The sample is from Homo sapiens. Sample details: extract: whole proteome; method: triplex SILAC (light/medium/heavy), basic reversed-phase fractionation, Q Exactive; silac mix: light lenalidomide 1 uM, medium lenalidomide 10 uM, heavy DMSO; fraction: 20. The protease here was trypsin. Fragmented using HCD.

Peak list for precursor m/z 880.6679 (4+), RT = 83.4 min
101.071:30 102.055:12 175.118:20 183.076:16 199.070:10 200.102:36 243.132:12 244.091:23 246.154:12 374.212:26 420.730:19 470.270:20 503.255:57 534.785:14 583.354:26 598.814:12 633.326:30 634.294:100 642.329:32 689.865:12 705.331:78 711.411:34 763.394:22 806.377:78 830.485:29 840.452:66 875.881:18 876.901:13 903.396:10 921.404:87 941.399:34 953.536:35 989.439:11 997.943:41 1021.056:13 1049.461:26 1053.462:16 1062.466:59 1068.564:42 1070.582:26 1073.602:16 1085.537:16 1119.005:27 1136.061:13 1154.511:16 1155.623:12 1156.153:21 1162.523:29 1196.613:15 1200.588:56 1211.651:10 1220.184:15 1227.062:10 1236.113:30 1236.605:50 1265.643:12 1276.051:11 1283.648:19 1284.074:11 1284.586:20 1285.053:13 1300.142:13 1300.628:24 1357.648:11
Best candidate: LRAEIQELDQSLELMERDTEAQDTAMEQAR
Certainty: 99%
PTMs: none | Calculated monoisotopic mass: 3518.6617 Da | Error: -5.5 ppm | Explained intensity: 79% | Organism: Homo sapiens | Neutral mass: 3518.642 Da | Order taken from the database: L1-E4, E16-D18
Matched peaks:
y1: 175.118
y2: 246.154
y3: 374.212
y4: 503.255
y5: 634.294
y6: 705.331
y7: 806.377
y8: 921.404
y9: 1049.461
y15²⁺: 875.881
y16²⁺: 941.399
y17²⁺: 997.943
y18²⁺: 1062.466
y19²⁺: 1119.005
y20²⁺: 1162.523
y22²⁺: 1284.074
b4: 470.270
b5: 583.354
b6: 711.411
b7: 840.452
b7²⁺: 420.730
b8: 953.536
b9: 1068.564
b9²⁺: 534.785
b10: 1196.613
b10²⁺: 598.814
b11: 1283.648
b11²⁺: 642.329
b13²⁺: 763.394
b18²⁺: 1085.537
b19²⁺: 1136.061
b20²⁺: 1200.588
b23²⁺: 1357.648
y8-H2O: 903.396
y18-H2O²⁺: 1053.462
b11-H2O: 1265.643
b11-H2O²⁺: 633.326
b12-H2O²⁺: 689.865
int. AQ: 200.102
int. EI: 243.132
int. DQ: 244.091
imm(Q): 101.071
imm(E): 102.055
y22²⁺ 13C: 1284.586